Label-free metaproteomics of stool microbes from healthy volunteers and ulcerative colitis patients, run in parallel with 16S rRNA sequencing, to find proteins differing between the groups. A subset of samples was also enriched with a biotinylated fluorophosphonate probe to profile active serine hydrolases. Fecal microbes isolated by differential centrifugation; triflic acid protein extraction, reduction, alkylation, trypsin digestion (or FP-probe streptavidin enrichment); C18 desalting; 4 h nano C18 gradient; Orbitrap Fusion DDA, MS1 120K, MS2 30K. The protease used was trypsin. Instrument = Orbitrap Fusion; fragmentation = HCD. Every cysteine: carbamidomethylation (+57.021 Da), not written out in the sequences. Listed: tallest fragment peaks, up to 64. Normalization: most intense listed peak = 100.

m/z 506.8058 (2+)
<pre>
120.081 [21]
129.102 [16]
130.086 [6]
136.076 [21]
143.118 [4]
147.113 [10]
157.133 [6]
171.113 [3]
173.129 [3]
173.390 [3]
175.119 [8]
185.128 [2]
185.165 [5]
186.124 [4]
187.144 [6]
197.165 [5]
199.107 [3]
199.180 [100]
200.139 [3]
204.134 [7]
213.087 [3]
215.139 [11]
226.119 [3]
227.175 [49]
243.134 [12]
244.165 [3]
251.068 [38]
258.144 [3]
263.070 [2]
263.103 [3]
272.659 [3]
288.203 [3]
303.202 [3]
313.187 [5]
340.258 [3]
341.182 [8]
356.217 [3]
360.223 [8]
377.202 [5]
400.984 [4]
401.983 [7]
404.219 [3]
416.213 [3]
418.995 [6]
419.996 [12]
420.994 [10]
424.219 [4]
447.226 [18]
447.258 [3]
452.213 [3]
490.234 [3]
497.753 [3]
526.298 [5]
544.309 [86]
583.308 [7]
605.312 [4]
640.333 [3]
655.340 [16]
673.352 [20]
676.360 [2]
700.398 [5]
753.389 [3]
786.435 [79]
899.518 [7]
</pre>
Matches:
  IIIEPSGVGK, 0.99
Mods: none
Chemical formula: C46H81N11O14
Precursor error: +0.6 ppm
Intensity explained: 64%
Cleavages seen: 9 of 9
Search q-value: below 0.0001
Measured neutral mass: 1011.597 Da
Residues whose order the peaks leave open: none
Fragment annotation: 129.10 y1-H2O | 130.09 y1-NH3 | 147.11 y1 | 186.12 y2-H2O | 199.18 a2 | 204.13 y2 | 215.14 internal IE-CO | 227.18 b2 | 243.13 internal IE | 272.66 y6++ | 303.20 y3 | 340.26 b3 | 341.18 internal PSGV | 356.22 internal IIE | 360.22 y4 | 447.26 y5 | 526.30 y6-H2O | 544.31 y6 | 655.34 y7-H2O | 673.35 y7 | 786.44 y8 | 899.52 y9